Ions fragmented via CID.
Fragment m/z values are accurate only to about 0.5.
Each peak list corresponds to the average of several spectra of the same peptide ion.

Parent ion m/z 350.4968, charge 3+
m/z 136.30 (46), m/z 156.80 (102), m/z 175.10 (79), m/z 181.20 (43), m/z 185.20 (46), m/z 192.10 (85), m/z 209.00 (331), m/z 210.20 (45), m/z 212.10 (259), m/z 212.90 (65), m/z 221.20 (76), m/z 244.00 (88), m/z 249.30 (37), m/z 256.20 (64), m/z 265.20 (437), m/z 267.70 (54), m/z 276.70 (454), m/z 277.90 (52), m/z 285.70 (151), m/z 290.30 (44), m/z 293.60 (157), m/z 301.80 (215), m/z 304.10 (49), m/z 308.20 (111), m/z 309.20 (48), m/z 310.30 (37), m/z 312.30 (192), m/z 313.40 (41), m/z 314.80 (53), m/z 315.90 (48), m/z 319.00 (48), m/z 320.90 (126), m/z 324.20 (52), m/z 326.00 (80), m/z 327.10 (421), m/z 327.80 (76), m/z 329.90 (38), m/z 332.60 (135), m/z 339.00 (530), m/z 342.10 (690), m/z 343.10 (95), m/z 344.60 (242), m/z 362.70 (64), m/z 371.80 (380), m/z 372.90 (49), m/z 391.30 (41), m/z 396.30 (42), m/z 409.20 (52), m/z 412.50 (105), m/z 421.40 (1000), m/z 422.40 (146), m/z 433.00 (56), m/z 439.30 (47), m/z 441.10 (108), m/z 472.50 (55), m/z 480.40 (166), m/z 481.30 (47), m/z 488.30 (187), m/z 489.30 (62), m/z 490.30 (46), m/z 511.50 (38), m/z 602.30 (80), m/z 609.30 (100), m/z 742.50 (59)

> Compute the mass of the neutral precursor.
Neutral mass: 1048.469 Da; formula: (m/z − 1.00728) × 3.

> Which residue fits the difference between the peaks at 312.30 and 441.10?
Taking the difference yields 128.80, in agreement with glutamate (E), residue mass 129.04.

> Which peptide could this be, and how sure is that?
AHVGDEEHR [secure]

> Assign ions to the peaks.
y2^2+ 156.80 | y1 175.10 | a2 181.20 | b2 209.00 | y4^2+ 285.70 | b3 308.20 | y2 312.30 | y8^3+ 327.10 | precursor-H2O^3+ 344.60 | y6^2+ 371.80 | y7^2+ 421.40 | y3 441.10 | b5 480.40 | b5 isotope 481.30 | b6 609.30

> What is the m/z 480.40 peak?
The ion observed at m/z 480.40 is b5. It represents the first 5 residues (AHVGD), charge 1+.